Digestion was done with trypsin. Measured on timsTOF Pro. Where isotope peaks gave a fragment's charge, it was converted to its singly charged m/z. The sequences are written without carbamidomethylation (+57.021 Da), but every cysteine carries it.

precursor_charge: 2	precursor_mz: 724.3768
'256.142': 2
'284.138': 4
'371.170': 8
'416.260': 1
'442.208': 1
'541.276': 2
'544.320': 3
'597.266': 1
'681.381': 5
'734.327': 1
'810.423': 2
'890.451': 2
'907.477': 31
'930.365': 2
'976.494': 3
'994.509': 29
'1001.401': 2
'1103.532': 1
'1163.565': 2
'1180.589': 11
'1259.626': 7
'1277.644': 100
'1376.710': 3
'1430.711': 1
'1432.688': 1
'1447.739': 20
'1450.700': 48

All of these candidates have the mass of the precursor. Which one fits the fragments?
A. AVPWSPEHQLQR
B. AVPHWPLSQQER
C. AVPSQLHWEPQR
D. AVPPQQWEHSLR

Final answer: A, AVPWSPEHQLQR. Matches among the b and y ions: 10 for A, 3 for B, 3 for C and 3 for D.

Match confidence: secure
Fragment annotation: int. PW (284.138) | int. PWS (371.170) | y3 (416.260) | b5 (541.276) | y4 (544.320) | int. PWSPE (597.266) | y5 (681.381) | int. PWSPEH (734.327) | y6 (810.423) | y7-17 (890.451) | y7 (907.477) | y8-18 (976.494) | y8 (994.509) | y9-17 (1163.565) | y9 (1180.589) | y10-18 (1259.626) | y10 (1277.644) | y11 (1376.710) | prec (1447.739)